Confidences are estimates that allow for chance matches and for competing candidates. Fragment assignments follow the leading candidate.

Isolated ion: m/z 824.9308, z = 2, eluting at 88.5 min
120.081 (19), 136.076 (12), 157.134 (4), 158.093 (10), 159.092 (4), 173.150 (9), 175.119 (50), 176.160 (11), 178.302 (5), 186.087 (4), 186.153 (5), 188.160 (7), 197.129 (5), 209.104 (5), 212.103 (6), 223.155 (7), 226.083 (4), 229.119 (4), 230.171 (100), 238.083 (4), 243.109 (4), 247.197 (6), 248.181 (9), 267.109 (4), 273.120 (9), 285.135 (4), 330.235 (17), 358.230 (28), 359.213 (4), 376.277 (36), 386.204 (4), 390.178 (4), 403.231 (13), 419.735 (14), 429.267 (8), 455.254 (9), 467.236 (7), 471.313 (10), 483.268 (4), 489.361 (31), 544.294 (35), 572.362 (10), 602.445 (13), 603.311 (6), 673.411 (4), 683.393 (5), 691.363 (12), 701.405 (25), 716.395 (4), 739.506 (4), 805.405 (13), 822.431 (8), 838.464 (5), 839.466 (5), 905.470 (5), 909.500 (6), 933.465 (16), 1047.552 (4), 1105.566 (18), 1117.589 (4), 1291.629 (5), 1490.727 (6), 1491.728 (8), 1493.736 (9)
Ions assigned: y1 +R (175.12), y3 +LD (403.23), y5 +AE (603.31), y6 +L (716.40), y9 +FNQ (1105.57), y11 +AD (1291.63), b1 +[TMT6plex]-Q (358.23), b2 +A (429.27), b3 +D (544.29), b4 +F (691.36), b5 +N (805.41), b6 +Q (933.47), b8 +LA (1117.59), y1-17 (158.09), y2-17 (273.12), y3-17 (386.20), a1 (330.24), a6 (905.47), internal FNQ (390.18), immonium F (120.08), cleaved tag (230.17)
Hits:
1) [TMT6plex]-QADFNQLAELDR (99%)
Modifications: a TMT 6/10/11-plex tag on the N-terminus
Chemical formula: C68[13C]4H114N19[15N]O24
Calculated monoisotopic mass: 1647.8419 Da
Error: +3.1 ppm
Intensity explained: 52%
Backbone bonds with an ion: 10 of 11
Protein match: Spectrin alpha chain, non-erythrocytic 1 (Sptan1, P16546)
Location: 2144-2155
Organism: Mus musculus
Cleavage: one end was not made by the enzyme

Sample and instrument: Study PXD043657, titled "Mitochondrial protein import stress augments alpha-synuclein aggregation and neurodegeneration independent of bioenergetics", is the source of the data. organism=Mus musculus. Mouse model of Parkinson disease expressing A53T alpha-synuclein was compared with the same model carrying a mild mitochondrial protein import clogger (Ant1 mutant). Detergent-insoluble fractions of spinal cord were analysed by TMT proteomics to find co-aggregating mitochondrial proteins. Sample conditions: material: spinal cord, Triton X-100 insoluble fraction; extract: 0.5% Triton X-100 insoluble fraction. Protease for the digest: trypsin. These spectra were measured on Orbitrap Fusion Lumos.